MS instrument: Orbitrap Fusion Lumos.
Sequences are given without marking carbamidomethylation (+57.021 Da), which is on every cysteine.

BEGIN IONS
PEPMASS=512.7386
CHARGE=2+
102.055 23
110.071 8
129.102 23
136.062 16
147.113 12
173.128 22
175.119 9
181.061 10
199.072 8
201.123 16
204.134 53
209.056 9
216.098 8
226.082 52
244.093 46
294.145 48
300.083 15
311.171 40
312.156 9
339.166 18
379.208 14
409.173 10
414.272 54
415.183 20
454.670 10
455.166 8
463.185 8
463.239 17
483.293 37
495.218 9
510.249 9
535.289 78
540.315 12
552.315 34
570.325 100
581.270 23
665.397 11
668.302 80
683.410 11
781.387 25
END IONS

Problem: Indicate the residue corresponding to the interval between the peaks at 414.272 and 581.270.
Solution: The gap equals 166.998 and corresponds to serine (S) with phosphorylation, which has a residue mass of 166.998.

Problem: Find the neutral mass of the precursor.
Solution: The neutral mass is 1023.463 Da, from (m/z − 1.00728) × 2.

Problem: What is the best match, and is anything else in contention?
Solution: ENISS(+79.97)PLGK
ID confidence: secure
Lower-ranked matches: nothing close

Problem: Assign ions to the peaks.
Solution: y1 +K = 147.11, y2 +G = 204.13, y4 +PL = 414.27, y5 +S(+79.97) = 581.27, y6 +S = 668.30, y7 +I = 781.39, b2 +EN = 244.09, y1-H2O = 129.10, y5-H3PO4 = 483.29, y6-H3PO4 = 570.33, y7-H3PO4 = 683.41, b2-H2O = 226.08, b3-H2O = 339.17, a1 = 102.06, a2 = 216.10, internal IS-CO = 173.13, internal IS = 201.12

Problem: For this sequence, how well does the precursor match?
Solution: The computed m/z is 512.7392; the error is therefore -1.1 ppm.